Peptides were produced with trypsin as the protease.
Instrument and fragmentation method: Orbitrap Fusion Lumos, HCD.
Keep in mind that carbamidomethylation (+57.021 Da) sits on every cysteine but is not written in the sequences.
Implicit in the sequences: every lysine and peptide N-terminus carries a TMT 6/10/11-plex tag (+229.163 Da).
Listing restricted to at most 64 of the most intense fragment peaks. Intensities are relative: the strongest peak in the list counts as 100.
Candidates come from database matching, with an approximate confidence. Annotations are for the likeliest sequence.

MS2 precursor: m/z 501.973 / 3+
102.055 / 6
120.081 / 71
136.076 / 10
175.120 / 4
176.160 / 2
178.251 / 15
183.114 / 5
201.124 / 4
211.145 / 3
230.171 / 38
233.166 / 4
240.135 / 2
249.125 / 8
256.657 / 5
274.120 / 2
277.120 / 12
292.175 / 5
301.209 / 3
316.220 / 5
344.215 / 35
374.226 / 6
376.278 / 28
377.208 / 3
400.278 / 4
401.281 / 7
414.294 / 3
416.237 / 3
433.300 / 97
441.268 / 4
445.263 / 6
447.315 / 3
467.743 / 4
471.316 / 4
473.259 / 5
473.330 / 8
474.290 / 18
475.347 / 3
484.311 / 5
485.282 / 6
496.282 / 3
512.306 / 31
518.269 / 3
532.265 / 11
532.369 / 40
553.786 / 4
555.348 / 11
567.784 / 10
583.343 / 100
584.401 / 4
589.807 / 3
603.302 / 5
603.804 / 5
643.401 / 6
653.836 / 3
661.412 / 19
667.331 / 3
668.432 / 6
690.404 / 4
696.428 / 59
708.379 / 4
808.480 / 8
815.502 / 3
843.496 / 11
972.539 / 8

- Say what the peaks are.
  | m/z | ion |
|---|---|
| 376.28 | y_1 |
| 433.30 | y_2 |
| 532.37 | y_3 |
| 661.41 | y_4 |
| 808.48 | y_5 |
| 344.22 | b_1 |
| 441.27 | b_2 |
| 512.31 | b_3 |
| 583.34 | b_4 |
| 696.43 | b_5 |
| 843.50 | b_6 |
| 972.54 | b_7 |
| 643.40 | y_4-H2O |
| 316.22 | a_1 |
| 484.31 | a_3 |
| 555.35 | a_4 |
| 668.43 | a_5 |
| 815.50 | a_6 |
| 240.14 | int PAA |
| 249.13 | int FE-CO |
| 277.12 | int FE |
| 102.06 | imm(E) |
| 120.08 | imm(F) |
| 230.17 | cleaved tag |

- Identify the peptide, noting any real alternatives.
  NPAALFEVGK (0.99)

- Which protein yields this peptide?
  Smf/DprA SLOG domain-containing protein (Dhaf_0674, B8FVV3), residues 50 to 59.

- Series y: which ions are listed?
  y1, y2, y3, y4 and y5.